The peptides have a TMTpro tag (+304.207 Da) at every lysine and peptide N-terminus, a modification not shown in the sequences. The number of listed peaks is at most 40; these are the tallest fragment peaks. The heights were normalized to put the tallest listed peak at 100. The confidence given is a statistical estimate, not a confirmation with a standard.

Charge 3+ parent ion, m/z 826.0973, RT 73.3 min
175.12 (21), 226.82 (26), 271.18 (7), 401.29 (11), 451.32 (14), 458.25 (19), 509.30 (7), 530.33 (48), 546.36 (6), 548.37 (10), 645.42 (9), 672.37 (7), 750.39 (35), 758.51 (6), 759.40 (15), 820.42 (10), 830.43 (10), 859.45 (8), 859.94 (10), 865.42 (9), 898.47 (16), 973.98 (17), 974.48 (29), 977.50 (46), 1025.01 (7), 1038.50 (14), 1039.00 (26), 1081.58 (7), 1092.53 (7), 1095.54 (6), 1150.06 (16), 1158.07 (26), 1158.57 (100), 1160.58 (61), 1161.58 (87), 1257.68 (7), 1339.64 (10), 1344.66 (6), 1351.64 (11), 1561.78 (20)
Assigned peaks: y1+ = 175.12, y3+ = 401.29, y4+ = 530.33, y8+ = 830.43, y9+ = 977.50, y10+ = 1092.53, y13+ = 1351.64, y15+ = 1561.78, b2+ = 509.30, b3+ = 672.37, b4+ = 759.40, b5++ = 458.25, b11++ = 750.39, b13++ = 859.45, b16++ = 973.98, b17++ = 1038.50, y2-NH3+ = 271.18, b5-NH3+ = 898.47, p-NH3+++ = 820.42, b13++ M+1 = 859.94, b16++ M+1 = 974.48, b17++ M+1 = 1039.00
Peptide call: GFYSRPISATDFAGGDEIIR
Confidence: confident
Alternative assignments: nothing close
Modifications: only the fixed ones | Chemical formula: C105[13C]7H171N27[15N]2O34 | Calculated mass: 2475.2719 Da | Error: -0.7 ppm | Bond coverage: 12 of 19 | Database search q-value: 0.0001 | Protein's organism: Bdellovibrio bacteriovorus | Precursor neutral mass: 2475.270 Da

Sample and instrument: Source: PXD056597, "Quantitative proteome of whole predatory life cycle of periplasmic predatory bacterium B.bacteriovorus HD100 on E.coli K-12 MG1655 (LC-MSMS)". This sample is of Bdellovibrio bacteriovorus HD100 origin. Conditions of this sample: strain: HD100 and K-12 MG1655; material: cell pellet; genotype: wild type; medium: Ca/HEPES buffer. The peptides come from proteins digested with trypsin. What were the spectra measured on? Orbitrap Fusion Lumos.